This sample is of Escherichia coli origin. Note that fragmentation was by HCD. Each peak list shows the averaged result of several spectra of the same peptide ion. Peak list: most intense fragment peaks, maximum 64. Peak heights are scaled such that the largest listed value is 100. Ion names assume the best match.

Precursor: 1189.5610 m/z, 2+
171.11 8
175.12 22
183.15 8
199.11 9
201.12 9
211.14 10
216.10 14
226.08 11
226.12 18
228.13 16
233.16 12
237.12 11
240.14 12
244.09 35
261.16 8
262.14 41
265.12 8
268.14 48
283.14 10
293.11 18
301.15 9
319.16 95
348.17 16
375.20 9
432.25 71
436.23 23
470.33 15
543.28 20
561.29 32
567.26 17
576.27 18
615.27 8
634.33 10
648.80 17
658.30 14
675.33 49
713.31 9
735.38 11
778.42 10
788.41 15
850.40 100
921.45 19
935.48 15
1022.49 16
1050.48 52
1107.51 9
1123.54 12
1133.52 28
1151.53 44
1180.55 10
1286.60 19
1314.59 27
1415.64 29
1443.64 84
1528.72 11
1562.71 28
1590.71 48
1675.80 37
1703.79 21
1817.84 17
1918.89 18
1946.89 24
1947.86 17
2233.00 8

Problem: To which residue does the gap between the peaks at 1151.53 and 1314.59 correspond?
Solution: With a residue mass of 163.06, tyrosine (Y) matches the gap of 163.06.

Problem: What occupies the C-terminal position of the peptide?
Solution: Residue: lysine (K).

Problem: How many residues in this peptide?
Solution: 21 residues long.

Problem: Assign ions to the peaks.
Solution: internal-LG 171.11 | internal-PT 199.11 | internal-NE-CO 216.10 | internal-NE-H2O 226.08 | internal-IN 228.13 | internal-FI-CO 233.16 | internal-TY-CO 237.12 | a2 240.14 | internal-NE 244.09 | internal-FI 261.16 | y2 262.14 | internal-TY 265.12 | b2 268.14 | internal-YE 293.11 | y3-H2O 301.15 | y3 319.16 | b3-NH3 348.17 | internal-FIN 375.20 | y4 432.25 | b4 436.23 | y5-H2O 543.28 | y5 561.29 | b11-H2O^2 567.26 | b11^2 576.27 | internal-PTTDAE 615.27 | b6 634.33 | b12-H2O^2 648.80 | y6-NH3 658.30 | y6 675.33 | b13-H2O^2 713.31 | b7 735.38 | y7 788.41 | b8 850.40 | b9 921.45 | y8 935.48 | a10 1022.49 | b10 1050.48 | b20-H2O^2 1107.51 | a11 1123.54 | b11-H2O 1133.52 | b11 1151.53 | p-H2O^2 1180.55 | a12 1286.60 | b12 1314.59 | a13 1415.64 | b13 1443.64 | y13 1528.72 | a14 1562.71 | b14 1590.71 | a15 1675.80 | b15 1703.79 | b16 1817.84 | a17 1918.89 | b17 1946.89 | b17 isotope 1947.86

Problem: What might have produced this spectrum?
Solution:
  Q[-17.0265]RPAPTTDAETYEFINELGDK - confident

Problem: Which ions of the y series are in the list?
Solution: y2, y3, y4, y5, y6, y7, y8 and y13.

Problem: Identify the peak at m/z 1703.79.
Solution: Ion b15 is the peak at m/z 1703.79: the first 15 residues (QRPAPTTDAETYEFI), charge 1+.

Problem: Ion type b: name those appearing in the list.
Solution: b2, b4, b6, b7, b8, b9, b10, b11, b12, b13, b14, b15, b16 and b17.